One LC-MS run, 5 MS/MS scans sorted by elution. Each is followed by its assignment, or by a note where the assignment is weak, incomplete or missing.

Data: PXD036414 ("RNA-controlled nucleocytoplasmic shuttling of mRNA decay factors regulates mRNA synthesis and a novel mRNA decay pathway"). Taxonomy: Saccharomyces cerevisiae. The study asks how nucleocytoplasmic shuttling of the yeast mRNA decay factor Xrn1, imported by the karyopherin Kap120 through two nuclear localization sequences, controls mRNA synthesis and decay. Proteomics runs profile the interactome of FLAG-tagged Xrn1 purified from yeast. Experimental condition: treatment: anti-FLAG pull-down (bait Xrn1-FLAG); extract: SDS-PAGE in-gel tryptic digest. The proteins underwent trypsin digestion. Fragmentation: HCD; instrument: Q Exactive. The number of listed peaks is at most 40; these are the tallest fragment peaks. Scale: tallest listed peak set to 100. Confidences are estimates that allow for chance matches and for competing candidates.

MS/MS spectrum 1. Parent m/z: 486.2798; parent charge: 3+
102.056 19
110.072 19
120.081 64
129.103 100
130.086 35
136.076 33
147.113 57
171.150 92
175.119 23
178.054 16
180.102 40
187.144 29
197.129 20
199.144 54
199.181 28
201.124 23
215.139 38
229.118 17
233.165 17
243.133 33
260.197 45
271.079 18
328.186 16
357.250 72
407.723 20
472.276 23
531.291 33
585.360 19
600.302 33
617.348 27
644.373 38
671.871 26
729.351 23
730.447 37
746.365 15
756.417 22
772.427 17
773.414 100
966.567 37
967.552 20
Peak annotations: y1 +K = 147.113 | y2 +L = 260.197 | y3 +P = 357.250 | y4 +D = 472.276 | y5 +I = 585.360 | y9 = 966.567 | y12^2 +M(ox)TK = 671.871 | y1-H2O = 129.103 | y1-NH3 = 130.086 | b2-CH4SO = 197.129 | internal VID = 328.186
Putative peptide: IM(ox)TKPGQVIDPLK with an M+1 precursor
How sure: 95%
Chemical formula: C65H114N16O19S; Monoisotopic mass: 1454.8167 Da; Explained intensity: 32%; From protein: U3 small nucleolar RNA-associated protein 14 (UTP14, Q04500); Position in protein: 883-895

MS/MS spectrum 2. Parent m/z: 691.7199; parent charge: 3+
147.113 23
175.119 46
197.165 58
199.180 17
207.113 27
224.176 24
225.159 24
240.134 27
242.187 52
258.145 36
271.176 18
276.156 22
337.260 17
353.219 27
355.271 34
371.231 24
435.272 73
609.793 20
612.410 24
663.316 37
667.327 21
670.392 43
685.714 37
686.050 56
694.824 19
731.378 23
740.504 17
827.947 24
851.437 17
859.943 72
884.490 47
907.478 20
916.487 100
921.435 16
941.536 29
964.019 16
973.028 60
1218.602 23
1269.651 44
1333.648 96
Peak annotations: y1 +K = 147.113 | y2 +E = 276.156 | y7 = 921.435 | y10 +PW(ox)L = 1333.648 | y10^2 = 667.327 | y11^2 +K = 731.378 | y14^2 +GSI = 859.943 | y15^2 +I = 916.487 | y16^2 +L = 973.028 | b2 +KL = 242.187 | b3 +I = 355.271 | b6 +GSI = 612.410 | b7 +K = 740.504 | b16^2 = 964.019 | y2-H2O = 258.145 | y9-H2O^2 = 609.793 | y10-CH4SO = 1269.651 | y14-CH4SO^2 = 827.947 | y14-NH3^2 = 851.437 | y15-CH4SO^2 = 884.490 | y15-H2O^2 = 907.478 | b2-H2O = 224.176 | b2-NH3 = 225.159 | b3-H2O = 337.260 | precursor-CH4SO^3 = 670.392 | precursor-H2O^3 = 685.714 | precursor-NH3^3 = 686.050 | internal LIGS = 371.231
Putative peptide: KLIGSIKPW(ox)LM(ox)EQLQEK
How sure: 70%
Other candidates: anything else (30%)

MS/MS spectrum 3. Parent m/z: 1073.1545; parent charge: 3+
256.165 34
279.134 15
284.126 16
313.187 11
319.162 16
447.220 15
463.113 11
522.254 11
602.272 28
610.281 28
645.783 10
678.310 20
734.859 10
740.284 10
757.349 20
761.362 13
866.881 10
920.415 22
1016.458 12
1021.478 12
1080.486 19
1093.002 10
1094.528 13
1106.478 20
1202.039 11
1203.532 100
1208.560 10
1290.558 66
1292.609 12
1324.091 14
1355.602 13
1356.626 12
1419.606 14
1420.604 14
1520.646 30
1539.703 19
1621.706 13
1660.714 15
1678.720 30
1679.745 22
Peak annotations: y3 +DGK = 319.162 | y4 +Q = 447.220 | y5 +Y = 610.281 | y6 +F = 757.349 | y7 +Y = 920.415 | y9 +GE = 1106.478 | y10 +P = 1203.532 | y10^2 = 602.272 | y11 +S = 1290.558 | y11^2 = 645.783 | y12 +E = 1419.606 | y13 +T = 1520.646 | y14 +T = 1621.706 | y15 +G = 1678.720 | b3 +ALA = 256.165 | b11 = 1094.528 | b13 +GG = 1208.560 | b14 +M(ox) = 1355.602 | b16 +LA = 1539.703 | y15-H2O = 1660.714 | y16-NH3^2 = 866.881 | internal PGE = 284.126 | y12 isotope = 1420.604
Putative peptide: ALALGSSTVM(diox)MGGM(ox)LAGTTESPGEYFYQDGK
How sure: 45%
Other candidates: ALALGSSTVMM(diox)GGM(ox)LAGTTESPGEYFYQDGK (40%); anything else (15%)

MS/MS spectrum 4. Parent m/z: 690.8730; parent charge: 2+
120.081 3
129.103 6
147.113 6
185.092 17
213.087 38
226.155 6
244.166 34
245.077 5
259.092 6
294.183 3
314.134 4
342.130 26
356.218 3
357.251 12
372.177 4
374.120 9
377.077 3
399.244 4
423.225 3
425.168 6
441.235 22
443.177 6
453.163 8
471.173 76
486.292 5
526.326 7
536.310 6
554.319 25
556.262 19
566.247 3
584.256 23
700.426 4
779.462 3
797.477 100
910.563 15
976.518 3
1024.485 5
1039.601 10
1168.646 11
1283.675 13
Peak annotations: y1 +K = 147.113 | y2 +P = 244.166 | y3 +L = 357.251 | y4 +E = 486.292 | y6 +TL = 700.426 | y7 +P = 797.477 | y7^2 = 399.244 | y8 +I = 910.563 | y9 +E = 1039.601 | y10 +E = 1168.646 | y11 +D = 1283.675 | b2 +PD = 213.087 | b3 +E = 342.130 | b4 +E = 471.173 | b5 +I = 584.256 | b9 = 1024.485 | y1-H2O = 129.103 | y2-H2O = 226.155 | y7-H2O = 779.462 | b4-H2O = 453.163 | b5-H2O = 566.247 | a2 = 185.092 | a3 = 314.134 | a4 = 443.177 | a5 = 556.262 | internal DE = 245.077 | internal EE = 259.092 | internal LEL = 356.218 | internal EEI = 372.177 | internal DEE = 374.120 | internal EIPT = 441.235 | internal PTLEL = 554.319
Putative peptide: PDEEIPTLELPK
How sure: 90%
Chemical formula: C62H101N13O22; Monoisotopic mass: 1379.7184 Da; Mass error: +9.4 ppm; Explained intensity: 94%; From protein: 5'-3' exoribonuclease 1 (XRN1, P22147); Position in protein: 411-422; Peptide ends: one end was not made by the enzyme

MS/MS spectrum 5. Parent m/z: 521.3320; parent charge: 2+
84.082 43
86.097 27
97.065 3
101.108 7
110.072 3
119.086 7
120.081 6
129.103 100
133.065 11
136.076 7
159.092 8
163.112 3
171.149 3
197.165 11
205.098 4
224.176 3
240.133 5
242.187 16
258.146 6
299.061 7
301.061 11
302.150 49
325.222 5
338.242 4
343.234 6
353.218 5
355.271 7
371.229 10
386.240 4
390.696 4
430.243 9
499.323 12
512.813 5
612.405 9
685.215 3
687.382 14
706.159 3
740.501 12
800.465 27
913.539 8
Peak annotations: y1 +W = 205.098 | y2 +P = 302.150 | y3 +K = 430.243 | y6 +GSI = 687.382 | y7 +I = 800.465 | y8 +L = 913.539 | b2 +KL = 242.187 | b3 +I = 355.271 | b5 +GS = 499.323 | b6 +I = 612.405 | b7 +K = 740.501 | b2-H2O = 224.176 | b3-NH3 = 338.242 | a1 = 101.108 | precursor-NH3^2 = 512.813 | internal IGS-H2O = 240.133 | internal IGS = 258.146 | internal LIGS = 371.229 | internal GSIK = 386.240 | Imm-K-NH3 = 84.082 | Imm-L/I = 86.097 | Imm-W = 159.092
Putative peptide: KLIGSIKPW
How sure: 90%
Chemical formula: C51H84N12O11; Monoisotopic mass: 1040.6383 Da; Mass error: +10.7 ppm; Explained intensity: 59%; From protein: 5'-3' exoribonuclease 1 (XRN1, P22147); Position in protein: 389-397; Peptide ends: one end was not made by the enzyme